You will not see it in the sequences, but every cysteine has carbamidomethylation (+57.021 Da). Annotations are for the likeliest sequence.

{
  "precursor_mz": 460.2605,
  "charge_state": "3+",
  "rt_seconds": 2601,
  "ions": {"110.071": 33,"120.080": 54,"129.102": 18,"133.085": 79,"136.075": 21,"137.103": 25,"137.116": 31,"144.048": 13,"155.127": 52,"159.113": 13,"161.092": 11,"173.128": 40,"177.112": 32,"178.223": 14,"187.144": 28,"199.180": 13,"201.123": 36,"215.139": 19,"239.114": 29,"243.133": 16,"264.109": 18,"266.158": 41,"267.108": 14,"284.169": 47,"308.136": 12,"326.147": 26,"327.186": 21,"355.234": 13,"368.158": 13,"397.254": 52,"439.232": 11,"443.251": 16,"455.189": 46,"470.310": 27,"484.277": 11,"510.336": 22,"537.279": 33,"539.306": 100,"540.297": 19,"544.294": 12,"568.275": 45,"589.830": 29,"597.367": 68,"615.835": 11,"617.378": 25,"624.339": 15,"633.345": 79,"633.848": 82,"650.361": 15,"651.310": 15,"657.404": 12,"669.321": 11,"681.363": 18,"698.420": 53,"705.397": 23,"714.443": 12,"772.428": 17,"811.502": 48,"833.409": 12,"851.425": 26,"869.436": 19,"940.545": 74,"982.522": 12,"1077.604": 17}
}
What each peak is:
y1 +K(+8) 155.127
y2 +E 284.169
y3 +L 397.254
y4 +L 510.336
y5 +S 597.367
y6 +T 698.420
y7 +L 811.502
y8 +E 940.545
y9 +H 1077.604
y9^2 539.306
y10^2 +T 589.830
y11^2 +S 633.345
b2 +LS 201.123
b4 +TH 439.232
b5 +E 568.275
b6 +L 681.363
b8 +TS 869.436
b9 +L 982.522
y1-H2O 137.116
y2-H2O 266.158
y11-H2O^2 624.339
b8-H2O 851.425
a2 173.128
int. LT-CO 187.144
int. LT 215.139
int. TH 239.114
int. EL 243.133
int. HE 267.108
int. STH-H2O 308.136
int. STH 326.147
int. THE 368.158
int. SLLE 443.251
int. STHE 455.189
imm(H) 110.071
y11^2 13C 633.848
What it could be:
#1 LSTHELTSLLEK(+8) - 0.99
Theoretical neutral mass: 1377.7595 Da | Bonds covered: 11 of 11 | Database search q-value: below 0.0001 | Protein match: Myosin phosphatase Rho-interacting protein (MPRIP, Q6WCQ1)

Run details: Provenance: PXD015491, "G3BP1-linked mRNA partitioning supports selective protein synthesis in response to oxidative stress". The sample derives from Homo sapiens. Recorded for this sample: strain: PC-3; material: cells; extract: streptavidin pull-down of APEX-biotinylated proteins; silac mix: light empty-vector APEX control and heavy APEX-G3BP1. Digestion: trypsin. Measured on Orbitrap Fusion Lumos (HCD).